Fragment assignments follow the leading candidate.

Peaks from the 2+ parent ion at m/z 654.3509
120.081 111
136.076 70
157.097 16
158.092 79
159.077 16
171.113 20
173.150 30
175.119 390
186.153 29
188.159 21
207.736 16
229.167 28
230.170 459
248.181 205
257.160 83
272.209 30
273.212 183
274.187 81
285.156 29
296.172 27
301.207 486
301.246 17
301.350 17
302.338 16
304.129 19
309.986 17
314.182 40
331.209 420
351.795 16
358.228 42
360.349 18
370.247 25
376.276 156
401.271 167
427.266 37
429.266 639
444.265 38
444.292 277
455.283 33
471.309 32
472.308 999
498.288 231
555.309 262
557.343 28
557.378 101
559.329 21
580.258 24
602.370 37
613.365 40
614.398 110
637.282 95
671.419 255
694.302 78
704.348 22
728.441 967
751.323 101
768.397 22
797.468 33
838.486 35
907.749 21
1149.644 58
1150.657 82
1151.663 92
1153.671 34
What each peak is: y1 +R = 175.119 | y2 +V = 274.187 | y3 +G = 331.209 | y4 +L = 444.292 | y5 +L = 557.378 | y6 +G = 614.398 | y7 +G = 671.419 | y8 +G = 728.441 | b1 +(+229.16)-A = 301.207 | b2 +Q = 429.266 | b3 +C(+47.98) = 580.258 | b4 +G = 637.282 | b5 +G = 694.302 | b6 +G = 751.323 | y1-17 = 158.092 | y2-17 = 257.160 | y3-17 = 314.182 | y4-17 = 427.266 | a1 = 273.212 | a2 = 401.271 | int. GV = 157.097 | int. GL = 171.113 | int. GGGL = 285.156 | cleaved tag = 230.170
Best hit: (+229.16)-AQC(+47.98)GGGLLGVR (prob. 90%)
Modifications: a TMT 6/10/11-plex tag on the N-terminus and trioxidation on C3
Calculated monoisotopic mass: 1306.6866 Da
Intensity explained: 63%
Backbone bonds with an ion: 10 of 10
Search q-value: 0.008
Taxon: Homo sapiens

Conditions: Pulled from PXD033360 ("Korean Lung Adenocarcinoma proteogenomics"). The specimen is from Homo sapiens. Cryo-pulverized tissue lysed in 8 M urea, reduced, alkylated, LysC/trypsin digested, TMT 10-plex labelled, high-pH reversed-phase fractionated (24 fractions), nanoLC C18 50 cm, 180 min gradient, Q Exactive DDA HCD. Recorded for this sample: material: lung tissue; clinical group: never-smoker lung adenocarcinoma without EGFR or ALK alteration; extract: tryptic peptides, high-pH reversed-phase fraction, global proteome; fraction: 16. The peptides come from proteins digested with trypsin. Setup: Q Exactive, HCD.